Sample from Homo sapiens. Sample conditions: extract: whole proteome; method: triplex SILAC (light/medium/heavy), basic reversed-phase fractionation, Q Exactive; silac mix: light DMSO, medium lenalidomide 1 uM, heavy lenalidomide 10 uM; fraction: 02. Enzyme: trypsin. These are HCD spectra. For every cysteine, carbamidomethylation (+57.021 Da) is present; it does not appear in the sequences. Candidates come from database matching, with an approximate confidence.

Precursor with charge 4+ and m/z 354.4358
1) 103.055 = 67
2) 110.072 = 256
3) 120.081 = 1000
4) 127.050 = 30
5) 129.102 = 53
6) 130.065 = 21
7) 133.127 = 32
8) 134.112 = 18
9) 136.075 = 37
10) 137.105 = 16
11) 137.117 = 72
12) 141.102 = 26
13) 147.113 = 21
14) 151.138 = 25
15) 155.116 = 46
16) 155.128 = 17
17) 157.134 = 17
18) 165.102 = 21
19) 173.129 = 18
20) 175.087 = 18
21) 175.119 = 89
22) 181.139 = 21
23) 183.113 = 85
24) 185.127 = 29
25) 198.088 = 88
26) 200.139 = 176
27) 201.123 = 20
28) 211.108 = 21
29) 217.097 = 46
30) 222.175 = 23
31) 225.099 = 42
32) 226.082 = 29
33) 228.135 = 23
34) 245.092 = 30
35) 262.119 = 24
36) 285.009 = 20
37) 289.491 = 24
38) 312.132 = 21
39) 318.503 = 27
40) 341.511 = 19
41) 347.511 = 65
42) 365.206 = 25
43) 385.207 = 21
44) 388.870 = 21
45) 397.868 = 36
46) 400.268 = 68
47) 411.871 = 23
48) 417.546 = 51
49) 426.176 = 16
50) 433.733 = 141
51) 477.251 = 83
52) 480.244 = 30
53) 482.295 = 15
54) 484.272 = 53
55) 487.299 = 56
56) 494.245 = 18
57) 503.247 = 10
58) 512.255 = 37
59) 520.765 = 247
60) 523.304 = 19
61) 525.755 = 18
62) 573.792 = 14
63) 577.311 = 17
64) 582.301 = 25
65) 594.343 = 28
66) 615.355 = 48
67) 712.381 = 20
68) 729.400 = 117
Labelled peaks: y1 (175.119), y3 (400.268), y4 (487.299), y5 (615.355), y6 (729.400), y6++ (365.206), y7++ (433.733), y7+++ (289.491), y8++ (477.251), y8+++ (318.503), y9++ (520.765), y9+++ (347.511), y10++ (577.311), y10+++ (385.207), b2 (262.119), y6-NH3 (712.381), y9-NH3++ (512.255), b2-NH3 (245.092), IS-CO internal (173.129), IS-H2O internal (183.113), NI-CO internal (200.139), IS internal (201.123), SH internal (225.099), NI internal (228.135), SSH internal (312.132), SSHN internal (426.176), H immonium (110.072), F immonium (120.081)
Possible sequences: {"FNISSHNQSPKR": "near certain, 99%"}
Monoisotopic mass: 1413.7113 Da | Mass error: +2.0 ppm | Intensity explained: 70% | Bond coverage: 9 of 11 | Neutral mass: 1413.714 Da | Stretches of unproven order: F1-N2, P10-K11